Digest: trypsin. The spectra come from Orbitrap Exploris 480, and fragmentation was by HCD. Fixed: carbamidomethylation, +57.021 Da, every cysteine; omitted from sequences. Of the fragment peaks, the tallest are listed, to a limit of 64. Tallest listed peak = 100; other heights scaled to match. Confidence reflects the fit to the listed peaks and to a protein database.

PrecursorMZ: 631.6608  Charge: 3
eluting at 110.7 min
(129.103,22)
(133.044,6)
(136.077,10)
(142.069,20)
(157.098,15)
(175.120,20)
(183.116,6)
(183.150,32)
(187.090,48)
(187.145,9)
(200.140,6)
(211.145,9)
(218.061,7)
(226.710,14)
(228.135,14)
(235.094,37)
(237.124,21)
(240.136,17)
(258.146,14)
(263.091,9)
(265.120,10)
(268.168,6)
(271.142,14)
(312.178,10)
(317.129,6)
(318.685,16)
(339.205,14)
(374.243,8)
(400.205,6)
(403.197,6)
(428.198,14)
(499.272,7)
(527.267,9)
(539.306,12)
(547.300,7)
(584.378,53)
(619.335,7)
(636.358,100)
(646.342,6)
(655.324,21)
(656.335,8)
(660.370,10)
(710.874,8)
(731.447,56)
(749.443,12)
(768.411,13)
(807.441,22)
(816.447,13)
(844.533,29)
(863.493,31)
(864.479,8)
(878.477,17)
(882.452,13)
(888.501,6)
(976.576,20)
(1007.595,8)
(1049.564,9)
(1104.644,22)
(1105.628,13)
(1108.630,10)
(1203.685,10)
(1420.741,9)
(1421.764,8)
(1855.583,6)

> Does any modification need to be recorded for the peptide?
Modifications to report: none.

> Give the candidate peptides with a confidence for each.
1. MMPIGCVQLNLPNLHR (confidence 99%)

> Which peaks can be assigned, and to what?
133.04: imm C(cam) | 175.12: y1 | 235.09: a2 | 263.09: b2 | 268.17: internal PIG | 312.18: y2 | 317.13: internal GCV | 318.69: y5++ | 428.20: internal PIGC | 527.27: internal PIGCV | 539.31: y4 | 619.34: y5-NH3 | 636.36: y5 | 655.32: internal PIGCVQ | 710.87: y12++ | 749.44: y6 | 807.44: y14-NH3++ | 863.49: y7 | 976.58: y8 | 1104.64: y9 | 1203.69: y10 | 1420.74: y12

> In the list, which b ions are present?
b2.

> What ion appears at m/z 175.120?
mz=175.120; ion=y1; description=the last residue (R), charge 1+

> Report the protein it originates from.
DNA repair protein complementing XP-C cells (XPC, Q01831), residues 766 to 781.